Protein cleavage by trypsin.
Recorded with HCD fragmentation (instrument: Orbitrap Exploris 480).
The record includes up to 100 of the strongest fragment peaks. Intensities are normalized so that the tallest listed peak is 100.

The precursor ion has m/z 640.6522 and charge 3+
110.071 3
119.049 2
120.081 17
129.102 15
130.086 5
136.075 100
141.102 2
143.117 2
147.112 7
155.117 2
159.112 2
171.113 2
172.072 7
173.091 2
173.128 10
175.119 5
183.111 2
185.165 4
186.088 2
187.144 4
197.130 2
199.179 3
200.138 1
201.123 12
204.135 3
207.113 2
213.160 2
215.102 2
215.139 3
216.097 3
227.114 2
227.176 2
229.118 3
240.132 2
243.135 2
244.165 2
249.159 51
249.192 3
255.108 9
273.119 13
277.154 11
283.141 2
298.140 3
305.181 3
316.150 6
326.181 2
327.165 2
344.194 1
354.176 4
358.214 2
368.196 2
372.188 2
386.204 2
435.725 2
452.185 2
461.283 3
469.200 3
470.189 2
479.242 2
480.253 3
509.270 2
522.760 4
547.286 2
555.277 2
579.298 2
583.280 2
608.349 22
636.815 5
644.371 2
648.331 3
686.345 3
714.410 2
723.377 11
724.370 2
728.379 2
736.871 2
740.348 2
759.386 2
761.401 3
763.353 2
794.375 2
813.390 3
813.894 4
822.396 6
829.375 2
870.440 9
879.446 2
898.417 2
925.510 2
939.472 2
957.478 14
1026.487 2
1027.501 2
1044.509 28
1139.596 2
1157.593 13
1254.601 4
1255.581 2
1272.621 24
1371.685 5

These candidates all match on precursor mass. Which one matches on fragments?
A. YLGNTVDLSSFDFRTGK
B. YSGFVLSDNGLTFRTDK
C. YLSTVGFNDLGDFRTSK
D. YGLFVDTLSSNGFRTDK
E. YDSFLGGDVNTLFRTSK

A = YLGNTVDLSSFDFRTGK. Count the b and y ions that match: 23 for A, 2 for B, 4 for C, 3 for D and 1 for E.

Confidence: confident, 99%
Fragment assignments: {"imm F": 120.08, "y(1)-18": 129.10, "y(1)-17": 130.09, "imm Y": 136.08, "internal LG-28": 143.12, "y(1)": 147.11, "internal LG": 171.11, "internal GN": 172.07, "internal TV-28": 173.13, "internal TV-18": 183.11, "internal TV": 201.12, "y(2)": 204.14, "internal VD": 215.10, "internal NT": 216.10, "internal DL": 229.12, "a(2)": 249.16, "internal GNT-18": 255.11, "internal GNT": 273.12, "b(2)": 277.15, "internal TVD-18": 298.14, "y(3)": 305.18, "internal TVD": 316.15, "internal GNTV": 372.19, "internal LGNT": 386.20, "y(7)(2+)": 435.73, "y(4)": 461.28, "y(8)(2+)": 479.24, "y(9)(2+)": 522.76, "y(10)(2+)": 579.30, "y(5)": 608.35, "y(11)(2+)": 636.82, "b(6)": 648.33, "y(12)(2+)": 686.35, "y(6)": 723.38, "y(13)(2+)": 736.87, "b(7)": 763.35, "y(15)-18(2+)": 813.39, "y(15)-17(2+)": 813.89, "y(15)(2+)": 822.40, "y(7)": 870.44, "y(8)-18": 939.47, "y(8)": 957.48, "y(9)-18": 1026.49, "y(9)": 1044.51, "y(10)": 1157.59, "y(11)-18": 1254.60, "y(11)-17": 1255.58, "y(11)": 1272.62, "y(12)": 1371.69}